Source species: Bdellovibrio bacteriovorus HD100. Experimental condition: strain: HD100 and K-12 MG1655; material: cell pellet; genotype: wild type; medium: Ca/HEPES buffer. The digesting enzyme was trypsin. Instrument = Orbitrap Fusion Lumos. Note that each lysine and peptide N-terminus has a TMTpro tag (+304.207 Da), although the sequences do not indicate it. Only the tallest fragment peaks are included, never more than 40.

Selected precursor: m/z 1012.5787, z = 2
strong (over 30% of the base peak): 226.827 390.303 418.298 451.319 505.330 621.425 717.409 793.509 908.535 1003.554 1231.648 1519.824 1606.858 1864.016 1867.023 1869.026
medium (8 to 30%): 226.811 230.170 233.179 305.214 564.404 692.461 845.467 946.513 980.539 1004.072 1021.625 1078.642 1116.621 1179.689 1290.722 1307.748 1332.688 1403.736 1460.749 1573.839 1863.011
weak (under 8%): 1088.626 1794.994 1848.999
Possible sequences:
- ISPDQTGIDTAGIK (secure)
PTMs: only the fixed ones; Formula: C76[13C]14H152N18[15N]4O29; Calculated monoisotopic mass: 2023.1447 Da; Explained intensity: 76%; Backbone bonds with an ion: 12 of 13; Taxon: Bdellovibrio bacteriovorus; Observed mass: 2023.143 Da; Order not shown by the fragments: P3-D4
Fragment matches: 451.32 = y1, 564.40 = y2, 621.43 = y3, 692.46 = y4, 793.51 = y5, 908.54 = y6, 1021.63 = y7, 1078.64 = y8, 1179.69 = y9, 1307.75 = y10, 1519.82 = y12, 1606.86 = y13, 418.30 = b1, 505.33 = b2, 717.41 = b4, 845.47 = b5, 946.51 = b6, 1116.62 = b8, 1231.65 = b9, 1332.69 = b10, 1403.74 = b11, 1460.75 = b12, 1573.84 = b13, 1290.72 = y10-17, 390.30 = a1, 1088.63 = a8, 1004.07 = prec-17(2+), 305.21 = whole tag